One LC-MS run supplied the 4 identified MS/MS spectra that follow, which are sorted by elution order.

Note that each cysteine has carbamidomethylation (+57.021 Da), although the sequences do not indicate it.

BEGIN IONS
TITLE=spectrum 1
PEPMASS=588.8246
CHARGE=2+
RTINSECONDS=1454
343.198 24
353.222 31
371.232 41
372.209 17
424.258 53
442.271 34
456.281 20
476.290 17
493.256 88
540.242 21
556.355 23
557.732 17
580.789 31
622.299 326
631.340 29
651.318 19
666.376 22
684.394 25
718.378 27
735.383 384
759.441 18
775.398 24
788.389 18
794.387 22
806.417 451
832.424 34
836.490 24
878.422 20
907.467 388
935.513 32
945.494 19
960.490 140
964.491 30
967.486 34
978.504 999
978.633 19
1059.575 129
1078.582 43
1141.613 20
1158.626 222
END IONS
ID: VVATAIENFGR
Confidence in the match: 0.99
Mass error: +4.1 ppm
Share of listed intensity explained: 80%
Cleavages seen: 7 of 10
Assignments:
mz,ion
493.256,y4
622.299,y5
735.383,y6
806.417,y7
907.467,y8
978.504,y9
371.232,b4
442.271,b5
684.394,b7
945.494,b9
960.490,y9-H2O
1059.575,y10-H2O
353.222,b4-H2O
424.258,b5-H2O
666.376,b7-H2O
343.198,int VATA

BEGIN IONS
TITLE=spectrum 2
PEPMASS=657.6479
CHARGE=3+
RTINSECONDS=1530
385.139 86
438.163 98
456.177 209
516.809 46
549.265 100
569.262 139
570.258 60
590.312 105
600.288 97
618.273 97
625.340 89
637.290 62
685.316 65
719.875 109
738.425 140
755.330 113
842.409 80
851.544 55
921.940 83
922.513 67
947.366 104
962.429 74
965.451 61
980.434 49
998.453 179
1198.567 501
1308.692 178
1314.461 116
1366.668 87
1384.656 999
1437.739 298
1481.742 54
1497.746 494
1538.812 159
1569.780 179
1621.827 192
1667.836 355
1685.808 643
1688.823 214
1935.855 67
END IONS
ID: EGDTALWTVGVSHPGDDSK
Confidence in the match: 0.90
Mass error: +10.2 ppm
Share of listed intensity explained: 43%
Cleavages seen: 7 of 18
Assignments:
mz,ion
618.273,y6
755.330,y7
998.453,y10
549.265,y11++
1198.567,y12
1384.656,y13
1497.746,y14
980.434,y10-H2O
385.139,b4-H2O
456.177,b5-H2O
569.262,b6-H2O

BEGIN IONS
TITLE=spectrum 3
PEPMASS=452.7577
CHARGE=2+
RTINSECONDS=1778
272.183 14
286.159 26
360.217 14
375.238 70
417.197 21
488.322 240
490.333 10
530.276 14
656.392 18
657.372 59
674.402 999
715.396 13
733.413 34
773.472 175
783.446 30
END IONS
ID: MVWIISR
Confidence in the match: 0.99
Mass error: +0.9 ppm
Share of listed intensity explained: 93%
Cleavages seen: 4 of 6
Assignments:
mz,ion
375.238,y3
488.322,y4
674.402,y5
773.472,y6
417.197,b3
656.392,y5-H2O
657.372,y5-NH3
286.159,int VW

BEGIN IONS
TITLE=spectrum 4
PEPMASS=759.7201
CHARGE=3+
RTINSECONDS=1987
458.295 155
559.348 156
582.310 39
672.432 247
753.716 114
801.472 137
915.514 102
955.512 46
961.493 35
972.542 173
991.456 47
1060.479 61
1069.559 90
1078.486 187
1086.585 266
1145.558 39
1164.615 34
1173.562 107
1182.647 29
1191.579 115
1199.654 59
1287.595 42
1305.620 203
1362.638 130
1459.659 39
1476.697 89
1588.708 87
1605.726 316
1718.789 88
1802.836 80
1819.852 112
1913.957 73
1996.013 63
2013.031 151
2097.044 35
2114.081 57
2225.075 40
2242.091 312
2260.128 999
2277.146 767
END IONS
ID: YTVLDHDFSINGNELTPTLK
Confidence in the match: 0.99
Mass error: +2.6 ppm
Share of listed intensity explained: 75%
Cleavages seen: 12 of 19
Assignments:
mz,ion
458.295,y4
559.348,y5
672.432,y6
801.472,y7
915.514,y8
972.542,y9
1086.585,y10
1199.654,y11
1913.957,y17
2013.031,y18
2114.081,y19
991.456,b8
1078.486,b9
1191.579,b10
1305.620,b11
1362.638,b12
1476.697,b13
1605.726,b14
1718.789,b15
1819.852,b16
955.512,y9-NH3
1069.559,y10-NH3
1182.647,y11-NH3
1996.013,y18-NH3
2097.044,y19-NH3
1060.479,b9-H2O
1173.562,b10-H2O
1287.595,b11-H2O
1459.659,b13-NH3
1588.708,b14-NH3
1802.836,b16-NH3
753.716,p-H2O+++
2277.146,p

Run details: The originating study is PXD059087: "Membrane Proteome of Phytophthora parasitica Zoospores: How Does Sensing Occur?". Organism(s): Phytophthora nicotianae. Sample conditions: material: zoospore flagella membrane fraction; time: zoospore stage; medium: V8 liquid medium, then 2% water agar for 7 days, zoospores released in water; extract: membrane-enriched (Mem-PER), SDS-PAGE gel band in-gel tryptic digest. The digestion used trypsin. Spectra were acquired on timsTOF Pro.